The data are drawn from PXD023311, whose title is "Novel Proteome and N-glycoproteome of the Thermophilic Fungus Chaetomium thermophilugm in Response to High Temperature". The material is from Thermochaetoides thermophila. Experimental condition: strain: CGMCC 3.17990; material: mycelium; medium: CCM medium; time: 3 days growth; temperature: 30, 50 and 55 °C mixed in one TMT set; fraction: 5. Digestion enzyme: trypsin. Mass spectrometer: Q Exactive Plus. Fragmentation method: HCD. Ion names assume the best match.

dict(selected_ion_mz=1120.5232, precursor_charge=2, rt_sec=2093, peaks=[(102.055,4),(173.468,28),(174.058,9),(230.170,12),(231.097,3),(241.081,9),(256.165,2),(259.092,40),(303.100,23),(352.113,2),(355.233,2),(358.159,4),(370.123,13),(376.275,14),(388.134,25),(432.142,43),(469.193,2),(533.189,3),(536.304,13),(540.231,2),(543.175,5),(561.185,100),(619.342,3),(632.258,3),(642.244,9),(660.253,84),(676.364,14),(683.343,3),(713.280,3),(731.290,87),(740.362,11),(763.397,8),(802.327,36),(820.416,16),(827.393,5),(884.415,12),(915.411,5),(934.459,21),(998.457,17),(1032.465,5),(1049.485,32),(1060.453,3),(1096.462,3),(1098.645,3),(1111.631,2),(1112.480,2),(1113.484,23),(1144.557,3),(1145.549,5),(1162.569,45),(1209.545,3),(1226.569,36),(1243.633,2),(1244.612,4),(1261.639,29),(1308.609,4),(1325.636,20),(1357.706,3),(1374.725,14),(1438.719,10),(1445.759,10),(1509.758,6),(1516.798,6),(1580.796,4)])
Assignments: y1 +K[+229.1629] at 376.275; y2 +C[+57.0215] at 536.304; y3 +M[+15.9949] at 683.343; y4 +G at 740.362; y5 +S at 827.393; y6 +G at 884.415; y7 +N at 998.457; y8 +D at 1113.484; y9 +I at 1226.569; y10 +V at 1325.636; y11 +L at 1438.719; y12 +A at 1509.758; y13 +A at 1580.796; b1 +[+42.0106]-M at 174.058; b2 +E at 303.100; b3 +E at 432.142; b4 +E at 561.185; b5 +V at 660.253; b6 +A at 731.290; b7 +A at 802.327; b8 +L at 915.411; y3-CH4SO at 619.342; y4-CH4SO at 676.364; y5-CH4SO at 763.397; y6-CH4SO at 820.416; y7-CH4SO at 934.459; y8-CH4SO at 1049.485; y8-NH3 at 1096.462; y9-CH4SO at 1162.569; y9-NH3 at 1209.545; y10-CH4SO at 1261.639; y10-NH3 at 1308.609; y11-CH4SO at 1374.725; y12-CH4SO at 1445.759; y13-CH4SO at 1516.798; b4-H2O at 543.175; b5-H2O at 642.244; b6-H2O at 713.280; a4 at 533.189; a5 at 632.258; internal EE-CO at 231.097; internal EE-H2O at 241.081; internal AAL at 256.165; internal EE at 259.092; internal VAAL at 355.233; internal EEV at 358.159; internal EEE-H2O at 370.123; internal EEE at 388.134; E immonium at 102.055; cleaved tag at 230.170
Top hit: [+42.0106]-MEEEVAALVIDNGSGM[+15.9949]C[+57.0215]K[+229.1629] [0.99]
Explained intensity: 93%
Protein match: Actin (CTHT_0062070, G0SE15)
Observed mass: 2239.032 Da
Order not shown by the fragments: none